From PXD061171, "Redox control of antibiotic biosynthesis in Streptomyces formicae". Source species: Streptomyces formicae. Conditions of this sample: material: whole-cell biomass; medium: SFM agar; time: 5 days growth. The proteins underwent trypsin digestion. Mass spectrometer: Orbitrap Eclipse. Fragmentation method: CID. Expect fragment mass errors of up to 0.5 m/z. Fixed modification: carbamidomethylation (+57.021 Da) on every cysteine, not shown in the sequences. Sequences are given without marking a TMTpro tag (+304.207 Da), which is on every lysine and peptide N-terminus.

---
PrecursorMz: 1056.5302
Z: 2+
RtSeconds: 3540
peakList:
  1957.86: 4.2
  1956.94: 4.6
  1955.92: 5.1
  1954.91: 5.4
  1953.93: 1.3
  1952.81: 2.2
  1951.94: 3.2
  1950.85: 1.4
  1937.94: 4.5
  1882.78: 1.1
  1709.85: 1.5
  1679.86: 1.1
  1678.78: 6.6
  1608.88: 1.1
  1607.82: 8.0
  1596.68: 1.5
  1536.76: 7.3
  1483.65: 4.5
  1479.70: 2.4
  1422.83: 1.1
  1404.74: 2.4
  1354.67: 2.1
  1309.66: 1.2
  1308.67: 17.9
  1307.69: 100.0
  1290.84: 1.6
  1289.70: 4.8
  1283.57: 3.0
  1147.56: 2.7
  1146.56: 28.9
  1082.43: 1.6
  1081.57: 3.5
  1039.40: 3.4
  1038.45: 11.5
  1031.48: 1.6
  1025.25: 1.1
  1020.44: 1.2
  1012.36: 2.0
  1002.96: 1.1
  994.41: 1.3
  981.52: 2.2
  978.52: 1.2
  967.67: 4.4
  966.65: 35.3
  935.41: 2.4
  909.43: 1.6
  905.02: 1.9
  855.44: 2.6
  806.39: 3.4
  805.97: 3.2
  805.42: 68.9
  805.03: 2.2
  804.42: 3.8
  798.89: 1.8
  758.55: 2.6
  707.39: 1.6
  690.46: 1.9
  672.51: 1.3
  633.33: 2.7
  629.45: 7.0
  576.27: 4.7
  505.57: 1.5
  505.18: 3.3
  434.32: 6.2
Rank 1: EAAGGDPEDHAELLVER
Match confidence: firm, 99%
Chemical formula: C83[13C]7H143N23[15N]2O33; Precursor mass error: +0.1 ppm; Explained intensity: 81%; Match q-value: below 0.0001; Observed mass: 2111.046 Da
Peak identities:
* 629.45 = y5
* 758.55 = y6 +E
* 966.65 = y8 +HA
* 1081.57 = y9 +D
* 1307.69 = y11 +PE
* 1479.70 = y13 +GD
* 1536.76 = y14 +G
* 1607.82 = y15 +A
* 804.42 = y15++
* 1678.78 = y16 +A
* 434.32 = b1 +E
* 505.18 = b2 +A
* 576.27 = b3 +A
* 633.33 = b4 +G
* 805.42 = b6 +GD
* 1031.48 = b8 +PE
* 1146.56 = b9 +D
* 1283.57 = b10 +H
* 1354.67 = b11 +A
* 1483.65 = b12 +E
* 1709.85 = b14 +LL
* 855.44 = b14++
* 1937.94 = b16 +VE
* 1289.70 = y11-H2O
* 1404.74 = y12-H2O
* 967.67 = y8 13C
* 1082.43 = y9 13C
* 1147.56 = b9 13C
* 1290.84 = y11-H2O 13C
* 1308.67 = y11 13C
* 1608.88 = y15 13C
* 1679.86 = y16 13C